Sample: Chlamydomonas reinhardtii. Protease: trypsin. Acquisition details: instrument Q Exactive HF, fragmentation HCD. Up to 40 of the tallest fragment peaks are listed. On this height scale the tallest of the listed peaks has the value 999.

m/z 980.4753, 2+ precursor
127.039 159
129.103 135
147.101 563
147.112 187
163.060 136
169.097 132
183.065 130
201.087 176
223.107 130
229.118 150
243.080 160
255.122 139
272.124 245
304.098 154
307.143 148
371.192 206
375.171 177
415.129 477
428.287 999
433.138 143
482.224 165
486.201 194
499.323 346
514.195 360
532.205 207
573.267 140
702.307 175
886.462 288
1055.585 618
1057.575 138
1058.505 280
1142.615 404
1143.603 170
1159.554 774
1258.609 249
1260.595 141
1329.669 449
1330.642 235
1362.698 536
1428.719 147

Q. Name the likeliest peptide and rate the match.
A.
* EMGDVVAVTGDGTNDAPALK (confident, 99%)

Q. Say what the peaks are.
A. 147.112 is y1 | 428.287 is y4 | 499.323 is y5 | 886.462 is y9 | 1058.505 is y11 | 1159.554 is y12 | 1258.609 is y13 | 1329.669 is y14 | 1428.719 is y15 | 433.138 is b4 | 532.205 is b5 | 702.307 is b7 | 129.103 is y1-H2O | 243.080 is b2-H2O | 415.129 is b4-H2O | 514.195 is b5-H2O | 169.097 is AP internal | 272.124 is GDV internal | 371.192 is GDVV internal

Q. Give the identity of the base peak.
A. Assignment for m/z 428.287: y4, i.e. the last 4 residues (PALK), charge 1+.

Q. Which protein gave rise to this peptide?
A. Calcium-transporting ATPase (CHLRE_09g388850v5, A0A2K3DDM4), residues 705 to 724.

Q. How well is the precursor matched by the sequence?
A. The m/z should be 980.4700 in theory, so the error is +5.4 ppm.

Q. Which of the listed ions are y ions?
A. y1, y4, y5, y9, y11, y12, y13, y14 and y15.